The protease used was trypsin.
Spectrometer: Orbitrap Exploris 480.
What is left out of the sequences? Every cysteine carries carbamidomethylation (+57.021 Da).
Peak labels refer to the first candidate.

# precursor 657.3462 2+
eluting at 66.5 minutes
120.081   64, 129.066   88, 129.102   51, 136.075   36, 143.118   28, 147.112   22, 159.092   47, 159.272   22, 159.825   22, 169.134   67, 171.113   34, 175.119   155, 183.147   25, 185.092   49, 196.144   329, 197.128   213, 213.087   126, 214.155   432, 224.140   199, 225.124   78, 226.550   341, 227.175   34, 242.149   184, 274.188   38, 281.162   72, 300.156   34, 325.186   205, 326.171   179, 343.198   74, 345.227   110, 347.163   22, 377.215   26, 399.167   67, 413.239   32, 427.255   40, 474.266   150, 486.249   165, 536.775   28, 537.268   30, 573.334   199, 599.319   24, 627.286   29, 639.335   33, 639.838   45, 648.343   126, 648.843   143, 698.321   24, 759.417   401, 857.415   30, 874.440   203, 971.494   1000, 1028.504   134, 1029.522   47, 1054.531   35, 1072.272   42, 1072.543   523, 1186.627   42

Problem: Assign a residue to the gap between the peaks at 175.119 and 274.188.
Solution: Measured gap 99.069 versus residue mass 99.068: a match to valine (V).

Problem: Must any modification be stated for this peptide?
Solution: No reportable modification.

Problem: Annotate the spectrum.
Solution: 143.118: AV-CO internal | 159.092: immonium W | 171.113: AV internal | 175.119: y1 | 185.092: PD-CO internal | 213.087: PD internal | 214.155: a2 | 224.140: b2-H2O | 225.124: b2-NH3 | 242.149: b2 | 274.188: y2 | 300.156: VEA internal | 325.186: b3-H2O | 326.171: b3-NH3 | 343.198: b3 | 345.227: y3 | 399.167: PDW internal | 474.266: y4 | 486.249: y8(2+) | 536.775: y9(2+) | 537.268: b5-H2O | 573.334: y5 | 648.343: prec-H2O(2+) | 648.843: prec-H2O(2+) isotope | 759.417: y6 | 857.415: y7-NH3 | 874.440: y7 | 971.494: y8 | 1054.531: y9-H2O | 1072.543: y9

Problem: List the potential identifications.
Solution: QITPDWVEAVR (0.99)